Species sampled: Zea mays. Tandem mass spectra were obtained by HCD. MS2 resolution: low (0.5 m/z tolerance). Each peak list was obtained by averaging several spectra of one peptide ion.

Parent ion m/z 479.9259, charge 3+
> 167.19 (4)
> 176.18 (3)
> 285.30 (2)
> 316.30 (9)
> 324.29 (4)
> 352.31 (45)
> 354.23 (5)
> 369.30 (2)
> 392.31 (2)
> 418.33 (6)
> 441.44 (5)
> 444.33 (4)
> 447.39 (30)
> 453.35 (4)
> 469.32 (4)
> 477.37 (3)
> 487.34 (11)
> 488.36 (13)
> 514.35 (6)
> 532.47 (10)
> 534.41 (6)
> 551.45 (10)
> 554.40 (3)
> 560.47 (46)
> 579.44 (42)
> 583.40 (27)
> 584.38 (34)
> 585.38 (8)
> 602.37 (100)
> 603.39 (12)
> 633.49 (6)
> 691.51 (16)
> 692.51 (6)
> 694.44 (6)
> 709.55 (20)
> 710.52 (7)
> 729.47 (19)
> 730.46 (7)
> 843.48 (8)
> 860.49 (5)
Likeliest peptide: HTIILMQPSQNR, 90%
Formula: C61H104N20O18S
Backbone bonds with an ion: 3 of 11
Residues the ladder does not order: H1-I3, Q7-R12
Explained peaks:
ion	m/z
a3	324.29
b3	352.31
b4-H2O	447.39
y8 2+ or y4-NH3	487.34
b5-H2O	560.47
y5-H2O	583.40
y5-NH3	584.38
y5-NH3 isotope	585.38
b6-H2O	691.51
b6-H2O isotope	692.51
b6	709.55
b6 isotope	710.52
y6	729.47
y6 isotope	730.46
y7-NH3	843.48
y7	860.49